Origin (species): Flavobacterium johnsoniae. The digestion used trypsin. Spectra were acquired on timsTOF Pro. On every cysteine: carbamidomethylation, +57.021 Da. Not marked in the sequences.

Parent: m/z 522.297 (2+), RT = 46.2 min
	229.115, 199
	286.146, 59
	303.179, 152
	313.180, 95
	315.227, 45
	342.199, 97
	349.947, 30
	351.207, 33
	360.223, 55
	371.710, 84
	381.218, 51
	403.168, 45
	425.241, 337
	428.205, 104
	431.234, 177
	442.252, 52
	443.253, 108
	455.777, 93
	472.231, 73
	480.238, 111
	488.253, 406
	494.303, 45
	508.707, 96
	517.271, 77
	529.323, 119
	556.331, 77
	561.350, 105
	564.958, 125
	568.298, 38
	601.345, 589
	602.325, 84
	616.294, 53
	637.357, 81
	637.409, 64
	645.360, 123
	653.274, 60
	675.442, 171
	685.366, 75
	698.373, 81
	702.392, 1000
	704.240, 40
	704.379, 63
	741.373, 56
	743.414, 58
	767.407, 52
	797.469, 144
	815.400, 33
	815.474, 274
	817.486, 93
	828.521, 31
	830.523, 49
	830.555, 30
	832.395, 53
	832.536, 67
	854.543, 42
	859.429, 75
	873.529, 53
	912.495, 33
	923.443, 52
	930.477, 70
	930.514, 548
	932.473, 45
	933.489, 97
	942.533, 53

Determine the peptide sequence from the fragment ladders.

The 2+ precursor ion, m/z 522.297, has neutral mass 1042.579 Da.

The y ions, taken from the C-terminus, build up from water plus a proton (19.018):
y2 303.179: +284.161 = a gap that may be Q + R (this step gives no order)
y3 431.234: +128.055 = Q
y4 488.253: +57.019 = G
y5 601.345: +113.092 = L/I
y6 702.392: +101.047 = T
y7 815.474: +113.082 = L/I
y8 930.514: +115.040 = D
MH+ - last y ion: 113.07 = L/I

Starting from a proton (1.007), the b series reads from the N-terminus:
b2 229.115: +228.108 = a gap that may be D + L/I, or E + V, or M + P (this step gives no order)
b3 342.199: +113.084 = L/I
b4 443.253: +101.054 = T
b5 556.331: +113.078 = L/I

So far the sequence reads LDLTLGQ<284.161>, with masses in place of the unread parts. Each L may be isoleucine.

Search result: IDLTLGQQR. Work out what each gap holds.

- QR: calculated 284.160, observed 284.161
The peptide's calculated mass is 1042.577 Da.

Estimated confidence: 99%
Ion assignments:
* 229.115 = b2
* 286.146 = y2-NH3
* 303.179 = y2
* 342.199 = b3
* 425.241 = b4-H2O
* 431.234 = y3
* 443.253 = b4
* 488.253 = y4
* 556.331 = b5
* 601.345 = y5
* 685.366 = y6-NH3
* 702.392 = y6
* 797.469 = y7-H2O
* 815.474 = y7
* 912.495 = y8-H2O
* 930.514 = y8